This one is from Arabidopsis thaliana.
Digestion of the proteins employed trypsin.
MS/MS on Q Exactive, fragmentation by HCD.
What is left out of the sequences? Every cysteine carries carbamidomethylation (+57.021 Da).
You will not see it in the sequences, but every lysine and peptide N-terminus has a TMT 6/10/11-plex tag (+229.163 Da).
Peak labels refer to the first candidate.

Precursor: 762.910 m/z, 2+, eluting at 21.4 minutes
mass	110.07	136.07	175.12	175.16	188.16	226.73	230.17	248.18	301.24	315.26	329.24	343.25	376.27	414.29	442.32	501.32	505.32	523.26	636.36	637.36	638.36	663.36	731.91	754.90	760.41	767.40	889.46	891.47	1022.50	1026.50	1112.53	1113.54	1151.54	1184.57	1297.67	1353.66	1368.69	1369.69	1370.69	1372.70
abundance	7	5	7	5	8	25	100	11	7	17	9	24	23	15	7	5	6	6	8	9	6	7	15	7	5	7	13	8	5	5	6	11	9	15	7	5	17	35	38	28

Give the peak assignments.
ion	m/z
whole tag	230.17
b1	343.25
y1	376.27
a1	315.26
b2	414.29
b6	889.46
y3	636.36
y2	505.32
b5	760.41
b3	501.32

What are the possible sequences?
LASCVEMEK, probability 99%

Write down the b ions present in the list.
b1, b2, b3, b5 and b6.

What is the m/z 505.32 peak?
What appears at m/z 505.32 is y2, namely the last 2 residues (EK), charge 1+.

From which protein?
Probable phosphoribosylformylglycinamidine synthase, chloroplastic/mitochondrial (At1g74260, Q9M8D3), residues 1101 to 1109; the same sequence is also encoded elsewhere (other genes: 4).

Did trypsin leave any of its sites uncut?
None.